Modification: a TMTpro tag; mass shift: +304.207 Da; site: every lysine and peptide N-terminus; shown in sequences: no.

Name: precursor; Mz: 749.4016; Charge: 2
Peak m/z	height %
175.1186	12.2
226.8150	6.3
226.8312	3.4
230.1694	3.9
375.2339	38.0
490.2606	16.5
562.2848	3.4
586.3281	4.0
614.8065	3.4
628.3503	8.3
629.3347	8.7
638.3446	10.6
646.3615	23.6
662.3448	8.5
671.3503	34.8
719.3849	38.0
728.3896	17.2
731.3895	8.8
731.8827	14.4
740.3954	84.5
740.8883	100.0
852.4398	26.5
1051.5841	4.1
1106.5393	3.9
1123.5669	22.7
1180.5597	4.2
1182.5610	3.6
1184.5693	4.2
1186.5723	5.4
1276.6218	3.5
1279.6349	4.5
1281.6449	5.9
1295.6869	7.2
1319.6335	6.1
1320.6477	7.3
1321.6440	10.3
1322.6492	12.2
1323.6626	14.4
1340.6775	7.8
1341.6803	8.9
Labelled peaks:
* 175.1186 = y1
* 375.2339 = y3
* 490.2606 = y4
* 646.3615 = y5
* 638.3446 = b3
* 852.4398 = b5
* 1123.5669 = b7
* 562.2848 = b7++
* 662.3448 = b9++
* 628.3503 = y5-H2O
* 629.3347 = y5-NH3
* 1106.5393 = b7-NH3
* 740.3954 = prec-H2O++
* 740.8883 = prec-NH3++
Call: GFEVDRDSLR (prob. 99%)
Modified residues: only the fixed ones | Molecular formula: C58[13C]7H105N17[15N]2O21 | Share of listed intensity explained: 60% | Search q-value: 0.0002 | From protein: DNA-directed RNA polymerase subunit alpha (rpoA, Q6MJ36) | Neutral mass: 1496.789 Da | Order not fixed by the main ion series: G1-E3, V4-D5, S8-L9

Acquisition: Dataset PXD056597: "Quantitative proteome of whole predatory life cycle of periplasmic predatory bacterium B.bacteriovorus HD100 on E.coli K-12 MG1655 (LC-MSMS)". Sample source (organism): Bdellovibrio bacteriovorus HD100. Enzymatic digestion was performed using trypsin. Recorded on Orbitrap Fusion Lumos.